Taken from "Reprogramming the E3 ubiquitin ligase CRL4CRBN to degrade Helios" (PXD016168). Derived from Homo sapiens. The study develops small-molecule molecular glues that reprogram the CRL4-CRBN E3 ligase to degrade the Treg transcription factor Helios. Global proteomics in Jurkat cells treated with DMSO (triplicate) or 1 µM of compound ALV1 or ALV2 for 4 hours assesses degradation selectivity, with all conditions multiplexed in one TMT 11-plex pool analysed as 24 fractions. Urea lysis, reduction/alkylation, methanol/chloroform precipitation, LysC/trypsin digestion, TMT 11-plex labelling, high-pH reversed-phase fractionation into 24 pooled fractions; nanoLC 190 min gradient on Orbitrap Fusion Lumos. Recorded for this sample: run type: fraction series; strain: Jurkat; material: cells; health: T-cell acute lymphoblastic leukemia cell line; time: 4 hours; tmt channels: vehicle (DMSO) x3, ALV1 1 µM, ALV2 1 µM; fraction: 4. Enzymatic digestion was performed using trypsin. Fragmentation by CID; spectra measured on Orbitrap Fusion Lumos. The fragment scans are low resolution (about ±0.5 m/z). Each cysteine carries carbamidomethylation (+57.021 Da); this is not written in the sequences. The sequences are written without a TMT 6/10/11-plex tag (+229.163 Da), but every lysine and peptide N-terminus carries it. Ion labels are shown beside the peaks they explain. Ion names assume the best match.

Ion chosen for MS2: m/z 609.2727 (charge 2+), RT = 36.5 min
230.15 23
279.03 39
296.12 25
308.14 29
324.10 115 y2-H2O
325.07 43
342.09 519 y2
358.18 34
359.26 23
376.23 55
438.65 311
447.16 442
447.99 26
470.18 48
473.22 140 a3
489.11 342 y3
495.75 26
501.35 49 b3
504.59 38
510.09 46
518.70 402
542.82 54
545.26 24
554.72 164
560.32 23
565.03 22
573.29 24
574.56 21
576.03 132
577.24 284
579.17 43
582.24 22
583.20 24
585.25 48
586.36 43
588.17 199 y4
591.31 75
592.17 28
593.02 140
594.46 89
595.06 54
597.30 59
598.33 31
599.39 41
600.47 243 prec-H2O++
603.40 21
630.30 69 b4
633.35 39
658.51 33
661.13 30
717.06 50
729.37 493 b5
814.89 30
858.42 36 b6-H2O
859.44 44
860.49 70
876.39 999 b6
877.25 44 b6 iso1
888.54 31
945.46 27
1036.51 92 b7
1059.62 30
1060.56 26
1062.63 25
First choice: AAEEVM[Oxidation]CY - very strong, 99%
From protein: Signaling threshold-regulating transmembrane adapter 1 (SIT1, Q9Y3P8); Residues: 120-127; Species: Homo sapiens; Order not shown by the fragments: A1-E3